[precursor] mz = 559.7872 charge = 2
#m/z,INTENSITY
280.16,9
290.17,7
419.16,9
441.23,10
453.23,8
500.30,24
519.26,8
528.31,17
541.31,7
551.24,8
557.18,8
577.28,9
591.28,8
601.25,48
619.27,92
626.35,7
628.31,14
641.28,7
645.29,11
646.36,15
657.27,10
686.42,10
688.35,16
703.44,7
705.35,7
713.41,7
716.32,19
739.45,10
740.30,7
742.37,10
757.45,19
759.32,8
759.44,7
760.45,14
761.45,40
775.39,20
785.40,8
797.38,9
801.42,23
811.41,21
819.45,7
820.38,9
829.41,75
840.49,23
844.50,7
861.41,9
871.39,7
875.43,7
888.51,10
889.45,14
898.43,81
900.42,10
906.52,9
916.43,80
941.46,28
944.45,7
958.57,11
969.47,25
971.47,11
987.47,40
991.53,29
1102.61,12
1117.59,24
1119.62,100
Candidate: KEMETPLSAL (0.99)
Mods: none; Molecular formula: C48H83N11O17S; Calculated monoisotopic mass: 1117.5689 Da; Bonds covered: 6 of 9; Source protein: BAG family molecular chaperone regulator 1 (BAG1, Q99933); Organism: Homo sapiens; Observed mass: 1117.560 Da; Stretches of unproven order: K1-E2, M3-T5
Assignments: 290.17 = y_3, 441.23 = internal ETPL, 500.30 = y_5, 591.28 = a_5, 601.25 = b_5-H2O, 619.27 = b_5, 716.32 = b_6, 801.42 = a_7, 829.41 = b_7, 861.41 = y_8, 898.43 = b_8-H2O, 916.43 = b_8, 969.47 = b_9-H2O, 987.47 = b_9

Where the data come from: Sample origin: Homo sapiens. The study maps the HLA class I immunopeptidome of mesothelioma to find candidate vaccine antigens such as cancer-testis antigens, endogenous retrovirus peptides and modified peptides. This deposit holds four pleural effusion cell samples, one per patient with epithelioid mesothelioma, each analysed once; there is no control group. Sample conditions: material: pleural effusion cells; clinical group: epithelioid malignant pleural mesothelioma; extract: HLA class I peptides (W6/32 immunoprecipitation). Undigested sample; no protease applied. The peptides were measured on Bruker Daltonics timsTOF series.